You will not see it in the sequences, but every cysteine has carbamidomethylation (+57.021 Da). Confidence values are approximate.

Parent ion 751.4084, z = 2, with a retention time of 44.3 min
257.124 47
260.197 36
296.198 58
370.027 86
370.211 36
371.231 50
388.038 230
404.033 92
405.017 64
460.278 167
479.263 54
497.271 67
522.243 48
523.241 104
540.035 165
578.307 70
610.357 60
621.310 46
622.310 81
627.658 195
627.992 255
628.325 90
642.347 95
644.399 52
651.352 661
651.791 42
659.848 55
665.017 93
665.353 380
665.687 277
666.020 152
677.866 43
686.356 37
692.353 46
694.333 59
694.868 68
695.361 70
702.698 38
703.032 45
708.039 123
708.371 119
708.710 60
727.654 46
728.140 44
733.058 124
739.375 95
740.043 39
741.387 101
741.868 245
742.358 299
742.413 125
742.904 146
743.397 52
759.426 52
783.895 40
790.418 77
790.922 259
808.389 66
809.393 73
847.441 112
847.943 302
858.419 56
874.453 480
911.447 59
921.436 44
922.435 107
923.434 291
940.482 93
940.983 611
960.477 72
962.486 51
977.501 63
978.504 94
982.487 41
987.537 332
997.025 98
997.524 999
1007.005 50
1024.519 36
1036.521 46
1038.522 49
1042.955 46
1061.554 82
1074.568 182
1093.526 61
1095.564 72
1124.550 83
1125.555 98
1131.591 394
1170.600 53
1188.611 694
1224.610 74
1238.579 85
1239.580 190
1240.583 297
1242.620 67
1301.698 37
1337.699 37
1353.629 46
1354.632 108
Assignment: LSIGGSIDDALAEIK (confidence 0.99)
Calculated monoisotopic mass: 1500.8035 Da
Error: -0.9 ppm
Matched intensity: 31%
Protein match: phosphoenolpyruvate--glycerone phosphotransferase (dhaM, W8TNP4)
Protein positions: 103-117
Protein's organism: Staphylococcus aureus
Peak annotations:
  260.197 y2 +IK
  460.278 y4 +AE
  644.399 y6 +AL
  759.426 y7 +D
  874.453 y8 +D
  987.537 y9 +I
  1074.568 y10 +S
  1131.591 y11 +G
  1188.611 y12 +G
  1301.698 y13 +I
  651.352 y13++
  694.868 y14++ +S
  371.231 b4
  743.397 b8
  858.419 b9 +D
  1242.620 b13
  1170.600 y12-H2O
  642.347 y13-H2O++
  686.356 y14-NH3++
  296.198 b3-H2O
  497.271 b6-H2O
  610.357 b7-H2O
  911.447 b10-H2O
  1095.564 b12-H2O
  1224.610 b13-H2O
  1337.699 b14-H2O
  742.904 parent-NH3++

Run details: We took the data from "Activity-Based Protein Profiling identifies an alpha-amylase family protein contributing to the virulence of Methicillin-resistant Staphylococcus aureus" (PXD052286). The material is from Staphylococcus aureus. Experimental condition: strain: USA300 JE2; material: cells; medium: tryptic soy agar with 100 mM MgCl2; time: 24 h growth; extract: streptavidin enrichment of probe-labelled proteins. Digestion: trypsin. Which instrument and fragmentation? LTQ Orbitrap and CID.